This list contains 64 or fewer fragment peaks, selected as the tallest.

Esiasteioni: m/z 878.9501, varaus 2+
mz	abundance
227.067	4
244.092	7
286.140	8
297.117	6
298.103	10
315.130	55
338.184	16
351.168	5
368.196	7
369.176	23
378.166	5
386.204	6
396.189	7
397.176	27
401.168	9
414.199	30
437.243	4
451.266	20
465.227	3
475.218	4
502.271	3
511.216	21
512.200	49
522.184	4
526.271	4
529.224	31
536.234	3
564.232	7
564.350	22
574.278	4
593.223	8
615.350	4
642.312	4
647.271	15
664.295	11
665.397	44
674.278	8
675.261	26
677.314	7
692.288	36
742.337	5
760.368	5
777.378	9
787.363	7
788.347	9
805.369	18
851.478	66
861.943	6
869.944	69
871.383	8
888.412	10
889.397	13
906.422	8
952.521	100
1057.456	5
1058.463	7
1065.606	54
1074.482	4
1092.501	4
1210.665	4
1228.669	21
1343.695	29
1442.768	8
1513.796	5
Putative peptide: QDAVDYLTWTLLYR
How sure: secure
Molecular formula: C82H121N19O24; Calculated mass: 1755.8832 Da; Error: +1.4 ppm; Explained intensity: 86%; Bonds covered: 11 of 13; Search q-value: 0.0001; Neutral mass: 1755.886 Da
Peaks accounted for:
  952.521 y7+
  869.944 parent-H2O++
  851.478 y6+
  315.130 b3+
  1065.606 y8+
  512.200 b5-NH3+
  665.397 y5+
  692.288 b6+
  529.224 b5+
  414.199 b4+
  1343.695 y10+
  397.176 b4-NH3+
  675.261 b6-NH3+
  564.350 y4+
  1228.669 y9+
  511.216 b5-H2O+
  451.266 y3+
  805.369 b7+
  338.184 y2+
  889.397 b8-NH3+
  664.295 a6+
  298.103 b3-NH3+
  888.412 b8-H2O+
  788.347 b7-NH3+
  401.168 DAVD internal
  777.378 a7+
  286.140 DAV internal
  1442.768 y11+
  674.278 b6-H2O+
  906.422 b8+
  244.092 b2+
  396.189 b4-H2O+
  787.363 b7-H2O+
  386.204 a4+
  297.117 b3-H2O+
  1513.796 y12+
  378.166 VDY internal
  227.067 b2-NH3+
  1210.665 y9-H2O+
  1092.501 b9+
  1074.482 b9-H2O+

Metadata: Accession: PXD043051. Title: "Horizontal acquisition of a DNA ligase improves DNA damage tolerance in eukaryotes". Species: Adineta vaga. The sample: material: whole animal soluble protein extract. Proteolysis was carried out with trypsin. Run on timsTOF Pro.